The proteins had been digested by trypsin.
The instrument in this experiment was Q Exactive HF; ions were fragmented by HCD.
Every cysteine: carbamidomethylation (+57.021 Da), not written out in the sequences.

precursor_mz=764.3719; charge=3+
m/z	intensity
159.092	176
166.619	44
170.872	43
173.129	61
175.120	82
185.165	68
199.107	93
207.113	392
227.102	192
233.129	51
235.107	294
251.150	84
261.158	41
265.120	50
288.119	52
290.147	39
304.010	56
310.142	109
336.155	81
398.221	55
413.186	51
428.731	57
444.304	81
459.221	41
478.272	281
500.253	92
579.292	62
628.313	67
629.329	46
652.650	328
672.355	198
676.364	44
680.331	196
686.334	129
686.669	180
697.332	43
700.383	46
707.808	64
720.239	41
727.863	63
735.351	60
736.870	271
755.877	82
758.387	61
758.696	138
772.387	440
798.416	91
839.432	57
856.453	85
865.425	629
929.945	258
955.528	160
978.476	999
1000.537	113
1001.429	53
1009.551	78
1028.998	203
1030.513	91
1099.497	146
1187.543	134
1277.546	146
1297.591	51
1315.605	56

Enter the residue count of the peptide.
Peptide length = 20 residues.

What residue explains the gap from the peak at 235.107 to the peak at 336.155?
Spacing 101.048 -> threonine (T), residue mass 101.048.

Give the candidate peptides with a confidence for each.
  AYTPEWAESVSDVPAEDIRR, 99%

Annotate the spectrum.
978.476 y17++, 865.425 y15++, 772.387 y14++, 207.113 a2, 652.650 y17+++, 235.107 b2, 478.272 y8++, 736.870 y13++, 929.945 y16++, 1028.998 y18++, 672.355 y12++, 227.102 int. PE, 686.669 y18+++ M+1, 159.092 immonium W, 955.528 y8, 758.696 parent-NH3+++, 686.334 y18+++, 199.107 int. TP, 856.453 y7, 175.120 y1, 336.155 b3, 444.304 y3, 727.863 y13-H2O++, 579.292 y10++, 839.432 y7-NH3, 428.731 y7++, 288.119 int. AES, 265.120 int. YT